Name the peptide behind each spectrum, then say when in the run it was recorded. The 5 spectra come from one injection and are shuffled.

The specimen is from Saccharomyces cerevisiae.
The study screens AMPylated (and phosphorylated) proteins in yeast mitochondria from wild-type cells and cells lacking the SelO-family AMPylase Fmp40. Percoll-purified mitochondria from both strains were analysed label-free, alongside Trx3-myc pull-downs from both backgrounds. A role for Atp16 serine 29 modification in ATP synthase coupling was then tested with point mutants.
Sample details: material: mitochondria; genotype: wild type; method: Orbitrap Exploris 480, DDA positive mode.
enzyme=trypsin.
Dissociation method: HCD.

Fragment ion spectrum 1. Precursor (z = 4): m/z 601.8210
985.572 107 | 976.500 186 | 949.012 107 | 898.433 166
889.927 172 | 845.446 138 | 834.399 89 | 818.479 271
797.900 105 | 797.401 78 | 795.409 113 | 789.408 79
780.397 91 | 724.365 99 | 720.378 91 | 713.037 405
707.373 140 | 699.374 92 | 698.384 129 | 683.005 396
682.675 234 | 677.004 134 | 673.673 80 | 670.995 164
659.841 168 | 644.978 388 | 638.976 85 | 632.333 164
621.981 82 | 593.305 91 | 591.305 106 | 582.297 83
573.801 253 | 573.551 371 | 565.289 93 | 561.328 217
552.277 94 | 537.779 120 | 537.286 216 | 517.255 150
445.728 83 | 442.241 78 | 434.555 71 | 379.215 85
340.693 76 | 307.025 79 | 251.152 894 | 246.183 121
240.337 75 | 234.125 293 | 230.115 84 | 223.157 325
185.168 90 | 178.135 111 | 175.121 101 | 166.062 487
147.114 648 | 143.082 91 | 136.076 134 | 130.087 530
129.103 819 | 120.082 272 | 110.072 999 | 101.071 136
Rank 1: LHQEFARPHTTLQFHSDLVK (confidence 0.99)
Interpreted peaks:
  101.071 imm. Q
  110.072 imm. H
  120.082 imm. F
  129.103 y1-H2O
  130.087 y1-NH3
  147.114 y1
  223.157 a2
  246.183 y2
  251.152 b2
  340.693 y6-H2O 2+
  379.215 b3
  561.328 y5
  573.551 y19 4+
  573.801 y19 4+ isotope
  659.841 b11 2+
  682.675 b17 3+
  683.005 b17 3+ isotope
  698.384 y6
  707.373 b12-H2O 2+
  949.012 y16 2+
Recorded at 29.6 min

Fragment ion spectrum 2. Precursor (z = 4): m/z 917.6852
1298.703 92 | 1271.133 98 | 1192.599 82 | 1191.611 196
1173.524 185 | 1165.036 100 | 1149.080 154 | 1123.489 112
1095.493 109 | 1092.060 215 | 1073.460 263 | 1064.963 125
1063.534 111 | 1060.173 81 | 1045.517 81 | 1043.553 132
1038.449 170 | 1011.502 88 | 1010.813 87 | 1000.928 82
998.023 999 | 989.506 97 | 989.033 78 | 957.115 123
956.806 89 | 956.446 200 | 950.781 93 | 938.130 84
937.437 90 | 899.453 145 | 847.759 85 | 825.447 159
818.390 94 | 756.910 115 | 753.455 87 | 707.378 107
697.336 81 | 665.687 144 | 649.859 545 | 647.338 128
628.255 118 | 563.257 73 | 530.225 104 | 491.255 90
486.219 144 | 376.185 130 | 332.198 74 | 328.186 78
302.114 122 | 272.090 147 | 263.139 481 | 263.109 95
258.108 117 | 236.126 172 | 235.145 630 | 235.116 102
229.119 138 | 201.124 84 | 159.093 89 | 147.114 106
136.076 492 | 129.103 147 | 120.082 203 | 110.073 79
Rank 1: YVLDFYGGPDDENGMPTFHVDVRPALDSLDNAK (confidence 0.99)
Interpreted peaks:
  110.073 imm. H
  120.082 imm. F
  129.103 y1-H2O
  136.076 imm. Y
  147.114 y1
  201.124 y2-NH3
  229.119 int LD
  235.145 a2
  263.139 b2
  332.198 y3
  491.255 b4
  647.338 y6
  649.859 y12 2+
  665.687 y18 3+
  697.336 int PTFHVD
  707.378 y13 2+
  756.910 y14 2+
  825.447 y15 2+
  847.759 y23 3+
  937.437 y26 3+
  956.446 y27 3+
  989.033 y18-H2O 2+
  989.506 y18-NH3 2+
  998.023 y18 2+
  1010.813 y28 3+
  1043.553 y10
  1063.534 y19 2+
  1092.060 y20 2+
  1149.080 y21 2+
  1271.133 y23 2+
  1298.703 y12
Recorded at 77.9 min

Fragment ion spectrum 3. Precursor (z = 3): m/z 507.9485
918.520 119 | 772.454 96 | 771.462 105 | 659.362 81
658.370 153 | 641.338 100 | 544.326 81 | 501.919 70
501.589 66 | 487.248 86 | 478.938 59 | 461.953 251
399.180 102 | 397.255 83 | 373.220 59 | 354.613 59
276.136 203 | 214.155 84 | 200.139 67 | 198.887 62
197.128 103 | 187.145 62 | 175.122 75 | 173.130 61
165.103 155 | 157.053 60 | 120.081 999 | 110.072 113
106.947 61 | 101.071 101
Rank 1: FQISQFLNFHLK (confidence 0.99)
Interpreted peaks:
  101.071 imm. Q
  110.072 imm. H
  120.081 imm. F
  276.136 b2
  397.255 y3
  399.180 int NFH
  544.326 y4
  641.338 y5-NH3
  658.370 y5
  771.462 y6
  918.520 y7
Recorded at 79.3 min

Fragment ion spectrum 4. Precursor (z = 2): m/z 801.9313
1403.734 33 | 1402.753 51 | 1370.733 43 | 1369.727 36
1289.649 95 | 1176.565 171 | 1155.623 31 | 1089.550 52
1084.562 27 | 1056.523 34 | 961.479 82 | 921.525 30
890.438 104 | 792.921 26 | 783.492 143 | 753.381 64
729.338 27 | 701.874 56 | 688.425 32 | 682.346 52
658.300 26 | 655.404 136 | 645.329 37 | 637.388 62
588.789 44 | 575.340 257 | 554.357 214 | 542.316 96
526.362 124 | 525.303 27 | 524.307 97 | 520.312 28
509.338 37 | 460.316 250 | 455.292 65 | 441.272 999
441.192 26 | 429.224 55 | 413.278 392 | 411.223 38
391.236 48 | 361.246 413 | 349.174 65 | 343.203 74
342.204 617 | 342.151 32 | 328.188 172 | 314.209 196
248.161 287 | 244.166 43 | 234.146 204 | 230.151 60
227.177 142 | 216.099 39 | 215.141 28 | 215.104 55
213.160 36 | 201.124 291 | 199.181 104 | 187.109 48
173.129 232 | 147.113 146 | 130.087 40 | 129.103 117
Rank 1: TVLLSQAHAYAVDSK (confidence 0.99)
Interpreted peaks:
  129.103 y1-H2O
  130.087 y1-NH3
  147.113 y1
  173.129 a2
  201.124 b2
  234.146 y2
  314.209 b3
  349.174 y3
  413.278 int VLLS
  588.789 y11 2+
  645.329 y12 2+
  682.346 y6
  701.874 y13 2+
  753.381 y7
  792.921 p-H2O 2+
  890.438 y8
  921.525 b9
  961.479 y9
  1089.550 y10
  1155.623 b11
  1176.565 y11
  1289.649 y12
  1369.727 b13
  1370.733 b13 isotope
  1402.753 y13
Recorded at 32.5 min

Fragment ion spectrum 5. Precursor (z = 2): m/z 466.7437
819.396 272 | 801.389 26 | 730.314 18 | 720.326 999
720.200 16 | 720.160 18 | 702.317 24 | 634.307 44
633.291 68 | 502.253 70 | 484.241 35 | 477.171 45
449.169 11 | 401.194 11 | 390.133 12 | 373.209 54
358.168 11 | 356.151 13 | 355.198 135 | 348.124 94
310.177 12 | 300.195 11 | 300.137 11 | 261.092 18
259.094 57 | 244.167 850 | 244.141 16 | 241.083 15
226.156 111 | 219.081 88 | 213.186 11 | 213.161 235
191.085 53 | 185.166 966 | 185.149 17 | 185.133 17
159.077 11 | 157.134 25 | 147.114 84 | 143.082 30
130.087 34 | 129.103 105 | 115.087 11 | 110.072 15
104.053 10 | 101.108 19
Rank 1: IVSMEEPK (confidence 0.99)
Interpreted peaks:
  101.108 imm. K
  104.053 imm. M
  129.103 y1-H2O
  130.087 y1-NH3
  147.114 y1
  185.166 a2
  191.085 int SM-CO
  213.161 b2
  219.081 int SM
  226.156 y2-H2O
  241.083 int EE-H2O
  244.167 y2
  259.094 int EE
  261.092 int ME
  300.195 b3
  348.124 int SME
  355.198 y3-H2O
  373.209 y3
  390.133 int MEE
  401.194 y7-H2O 2+
  477.171 int SMEE
  484.241 y4-H2O
  502.253 y4
  633.291 y5
  702.317 y6-H2O
  720.326 y6
  801.389 y7-H2O
  819.396 y7
Recorded at 17.5 min